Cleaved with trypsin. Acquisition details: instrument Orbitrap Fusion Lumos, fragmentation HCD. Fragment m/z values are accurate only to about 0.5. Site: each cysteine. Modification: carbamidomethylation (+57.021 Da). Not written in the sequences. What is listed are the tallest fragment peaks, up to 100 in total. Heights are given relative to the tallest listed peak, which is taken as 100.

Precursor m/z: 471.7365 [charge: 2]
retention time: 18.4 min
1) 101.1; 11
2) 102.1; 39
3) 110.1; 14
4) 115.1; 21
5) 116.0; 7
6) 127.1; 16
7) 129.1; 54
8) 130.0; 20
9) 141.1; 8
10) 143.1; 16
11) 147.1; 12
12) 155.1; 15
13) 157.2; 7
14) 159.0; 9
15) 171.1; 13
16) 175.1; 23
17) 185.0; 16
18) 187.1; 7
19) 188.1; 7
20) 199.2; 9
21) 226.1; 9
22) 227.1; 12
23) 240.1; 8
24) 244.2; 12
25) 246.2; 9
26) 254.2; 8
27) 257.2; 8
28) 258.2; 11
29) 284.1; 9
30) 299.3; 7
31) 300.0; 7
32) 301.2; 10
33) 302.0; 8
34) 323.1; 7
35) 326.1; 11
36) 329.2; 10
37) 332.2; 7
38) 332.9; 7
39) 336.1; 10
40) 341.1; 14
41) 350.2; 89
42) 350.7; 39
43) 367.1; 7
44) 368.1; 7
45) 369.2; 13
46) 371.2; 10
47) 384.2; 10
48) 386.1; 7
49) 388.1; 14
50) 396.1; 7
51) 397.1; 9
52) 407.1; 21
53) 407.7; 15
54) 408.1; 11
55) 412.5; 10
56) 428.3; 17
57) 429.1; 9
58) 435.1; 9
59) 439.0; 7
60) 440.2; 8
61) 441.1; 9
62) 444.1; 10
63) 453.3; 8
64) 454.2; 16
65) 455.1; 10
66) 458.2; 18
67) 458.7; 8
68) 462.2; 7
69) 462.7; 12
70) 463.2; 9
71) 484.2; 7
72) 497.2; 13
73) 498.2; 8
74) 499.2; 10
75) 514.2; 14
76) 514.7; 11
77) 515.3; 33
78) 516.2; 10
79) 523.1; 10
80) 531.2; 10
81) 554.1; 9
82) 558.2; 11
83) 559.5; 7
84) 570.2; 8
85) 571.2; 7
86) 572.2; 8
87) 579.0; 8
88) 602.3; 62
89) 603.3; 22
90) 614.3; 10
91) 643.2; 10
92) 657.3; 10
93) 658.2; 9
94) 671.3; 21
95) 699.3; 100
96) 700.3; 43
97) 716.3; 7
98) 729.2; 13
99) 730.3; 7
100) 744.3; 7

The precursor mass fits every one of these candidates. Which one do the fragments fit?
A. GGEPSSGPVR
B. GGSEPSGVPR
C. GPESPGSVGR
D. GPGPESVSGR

A, peptide GGEPSSGPVR. Matches among the b and y ions: 13 for A, 8 for B, 5 for C and 2 for D.

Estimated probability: 0.99
Assignments: 699.3 (y7), 350.2 (y7^2), 602.3 (y6), 700.3 (y7 M+1), 515.3 (y5), 175.1 (y1), 603.3 (y6 M+1), 115.1 (b2), 428.3 (y4), 341.1 (b4), 497.2 (b6-H2O), 462.7 (parent-H2O^2), 244.2 (b3), 371.2 (y3), 516.2 (y5 M+1), 226.1 (b3-H2O), 257.2 (y2-NH3), 572.2 (b7), 323.1 (b4-H2O), 157.2 (y1-H2O)